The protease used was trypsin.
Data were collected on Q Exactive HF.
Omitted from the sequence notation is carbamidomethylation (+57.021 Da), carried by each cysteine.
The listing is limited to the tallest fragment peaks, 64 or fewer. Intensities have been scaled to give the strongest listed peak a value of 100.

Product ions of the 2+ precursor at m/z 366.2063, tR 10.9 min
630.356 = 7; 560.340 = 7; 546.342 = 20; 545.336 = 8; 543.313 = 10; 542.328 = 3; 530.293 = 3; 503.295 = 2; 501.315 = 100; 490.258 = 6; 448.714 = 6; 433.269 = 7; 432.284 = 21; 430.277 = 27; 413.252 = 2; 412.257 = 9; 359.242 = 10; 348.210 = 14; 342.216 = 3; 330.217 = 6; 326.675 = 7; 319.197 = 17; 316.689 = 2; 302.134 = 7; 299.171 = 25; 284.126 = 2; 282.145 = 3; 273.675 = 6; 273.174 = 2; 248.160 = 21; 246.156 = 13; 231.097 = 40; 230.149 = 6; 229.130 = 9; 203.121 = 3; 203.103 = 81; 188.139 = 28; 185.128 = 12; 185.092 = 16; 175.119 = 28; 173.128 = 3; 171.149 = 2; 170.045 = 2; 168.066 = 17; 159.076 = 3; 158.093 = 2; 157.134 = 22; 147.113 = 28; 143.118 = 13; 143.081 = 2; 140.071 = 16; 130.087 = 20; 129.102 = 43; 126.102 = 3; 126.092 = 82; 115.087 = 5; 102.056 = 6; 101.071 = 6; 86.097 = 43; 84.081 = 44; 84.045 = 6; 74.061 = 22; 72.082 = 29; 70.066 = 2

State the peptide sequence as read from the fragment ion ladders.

The precursor at m/z 366.2063, charge 2+, has a neutral mass of 730.398 Da.

y series, read from the C-terminus, starting from water plus a proton (19.018):
y1 175.119: +156.101 = R
y2 246.156: +71.037 = A
y3 359.242: +113.086 = L/I
y4 430.277: +71.035 = A
y5 501.315: +71.038 = A
y6 630.356: +129.041 = E
MH+ - last y ion: 101.05 = T

Start at 1.007 (a proton) and follow the b series from the N-terminus:
b2 231.097: +230.090 = perhaps E + T, or M + V (order unknown)
b3 302.134: +71.037 = A

The assignment is TEAAIAR, and calculation gives its mass as 730.397 Da. The ladders do not distinguish L from I.

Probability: 99%
Labelled peaks:
175.12,y1
246.16,y2
359.24,y3
430.28,y4
501.32,y5
630.36,y6
231.10,b2
302.13,b3
158.09,y1-NH3
229.13,y2-NH3
342.22,y3-NH3
413.25,y4-NH3
284.13,b3-H2O
74.06,a1
203.10,a2
84.05,imm(E-H2O)
86.10,imm(L/I)
102.06,imm(E)